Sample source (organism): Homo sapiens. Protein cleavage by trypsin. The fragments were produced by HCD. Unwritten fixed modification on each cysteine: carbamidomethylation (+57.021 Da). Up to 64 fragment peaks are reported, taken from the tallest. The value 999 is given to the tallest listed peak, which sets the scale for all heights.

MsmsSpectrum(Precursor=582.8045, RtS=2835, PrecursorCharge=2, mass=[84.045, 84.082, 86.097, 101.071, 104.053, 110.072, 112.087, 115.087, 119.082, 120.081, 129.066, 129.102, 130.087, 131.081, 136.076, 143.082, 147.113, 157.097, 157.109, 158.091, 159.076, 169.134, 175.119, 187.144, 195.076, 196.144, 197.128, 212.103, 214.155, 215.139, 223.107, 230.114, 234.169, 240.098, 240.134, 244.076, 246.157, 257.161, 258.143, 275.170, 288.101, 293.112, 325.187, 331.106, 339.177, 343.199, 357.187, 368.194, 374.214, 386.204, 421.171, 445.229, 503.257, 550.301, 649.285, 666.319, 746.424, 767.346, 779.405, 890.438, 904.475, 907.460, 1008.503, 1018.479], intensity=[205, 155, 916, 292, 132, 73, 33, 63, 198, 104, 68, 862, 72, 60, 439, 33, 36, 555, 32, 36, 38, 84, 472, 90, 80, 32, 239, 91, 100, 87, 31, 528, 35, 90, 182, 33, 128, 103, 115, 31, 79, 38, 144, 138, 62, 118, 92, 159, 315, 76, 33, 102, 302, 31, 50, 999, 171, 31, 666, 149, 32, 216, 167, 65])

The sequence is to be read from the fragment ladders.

Charge 2+ and m/z 582.8045 put the neutral mass of the precursor at 1163.594 Da.

y ladder as read from the C-terminus, with water plus a proton (19.018) as the base:
y1 175.119: +156.101 = R
y2 246.157: +71.038 = A
y3 374.214: +128.057 = Q
y4 503.257: +129.043 = E
y5 666.319: +163.062 = Y
y6 779.405: +113.086 = L/I
y7 907.460: +128.055 = Q
y8 1008.503: +101.043 = T
Going from the last y ion to the whole peptide (MH+): 156.10 = perhaps R, or G + V (order unknown)

b series | from N-terminus | start H+ (1.007):
b? 157.097: +156.090 = perhaps R, or G + V (order unknown)
b? 258.143: +101.046 = T
b? 386.204: +128.061 = Q

These singly charged ions give only part of the sequence: (156.090 Da)TQLYEQAR. Mass does not tell L from I, so L stands for either.

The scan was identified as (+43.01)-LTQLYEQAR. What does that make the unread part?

156.090: (+43.01)-L, 156.090 by calculation
Its calculated mass is 1163.593 Da, and the precursor gives 1163.594.

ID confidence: confident, 99%
What each peak is: {"y5": 666.319, "imm. L/I": 86.097, "a1": 129.102, "y6": 779.405, "b1": 157.097, "internal-TQ": 230.114, "y1": 175.119, "imm. Y": 136.076, "y3": 374.214, "y4": 503.257, "imm. Q": 101.071, "y7": 907.460, "imm. E-H2O": 84.045, "b2-H2O": 240.134, "y8": 1008.503, "b3-H2O": 368.194, "y7-NH3": 890.438, "internal-TQL-H2O": 325.187, "y2": 246.157, "internal-TQL": 343.199, "b2": 258.143, "y7-H2O++": 445.229, "y3-NH3": 357.187, "internal-TQ-H2O": 212.103, "b3": 386.204, "internal-YE": 293.112, "y1-NH3": 158.091, "internal-YEQ": 421.171, "imm. R-NH3": 112.087, "y1-H2O": 157.109}